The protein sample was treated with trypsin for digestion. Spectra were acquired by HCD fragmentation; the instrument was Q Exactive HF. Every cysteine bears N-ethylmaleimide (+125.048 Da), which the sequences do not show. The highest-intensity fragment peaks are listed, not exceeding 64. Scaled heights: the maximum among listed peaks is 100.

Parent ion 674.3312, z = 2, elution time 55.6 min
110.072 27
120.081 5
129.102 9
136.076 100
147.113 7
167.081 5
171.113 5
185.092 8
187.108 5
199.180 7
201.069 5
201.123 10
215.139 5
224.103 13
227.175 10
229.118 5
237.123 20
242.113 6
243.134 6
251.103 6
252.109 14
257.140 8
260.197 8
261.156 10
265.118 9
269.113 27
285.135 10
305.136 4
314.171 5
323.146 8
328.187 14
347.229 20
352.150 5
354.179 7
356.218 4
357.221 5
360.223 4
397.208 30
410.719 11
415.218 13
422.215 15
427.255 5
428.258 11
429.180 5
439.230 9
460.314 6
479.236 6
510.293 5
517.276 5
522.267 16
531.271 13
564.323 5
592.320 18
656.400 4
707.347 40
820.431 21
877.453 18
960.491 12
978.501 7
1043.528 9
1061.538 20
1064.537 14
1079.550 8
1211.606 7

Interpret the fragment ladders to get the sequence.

The precursor m/z of 674.3312 at charge 2+ translates to a neutral mass of 1346.648 Da.

b series from the N-terminal end, starting value H+ (1.007):
b2 252.109: +251.102 = a gap that fits H + N (order open)
b3 323.146: +71.037 = A
b4 422.215: +99.069 = V
b5 479.236: +57.021 = G
b6 592.320: +113.084 = L/I
b7 707.347: +115.027 = D
b8 820.431: +113.084 = L/I
b9 877.453: +57.022 = G
b10 978.501: +101.048 = T
b11 1079.550: +101.049 = T
From the last b ion up to MH+ less water: 250.09 = a gap that fits S + Y (order open)

From these steps alone: [251.102 Da]AVGLDLGTT[250.09 Da]. L is written for L/I.

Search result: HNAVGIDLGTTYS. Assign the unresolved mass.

HN weighs 251.102, for the gap of 251.102.
YS weighs 250.095, for the gap of 250.09.
Whole peptide: calculated 1346.647 Da, measured 1346.648.

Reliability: 99%
Peaks accounted for: {"110.072": "imm(H)", "136.076": "imm(Y)", "171.113": "int. AV", "201.123": "int. ID-CO", "229.118": "int. ID", "237.123": "int. TY-CO", "251.103": "y2-H2O", "252.109": "b2", "265.118": "int. TY", "269.113": "y2", "305.136": "b3-H2O", "323.146": "b3", "352.150": "y3-H2O", "354.179": "b7^2", "410.719": "b8^2", "422.215": "b4", "439.230": "b9^2", "479.236": "b5", "531.271": "b11-H2O^2", "564.323": "a6", "592.320": "b6", "707.347": "b7", "820.431": "b8", "877.453": "b9", "960.491": "b10-H2O", "978.501": "b10", "1061.538": "b11-H2O", "1079.550": "b11"}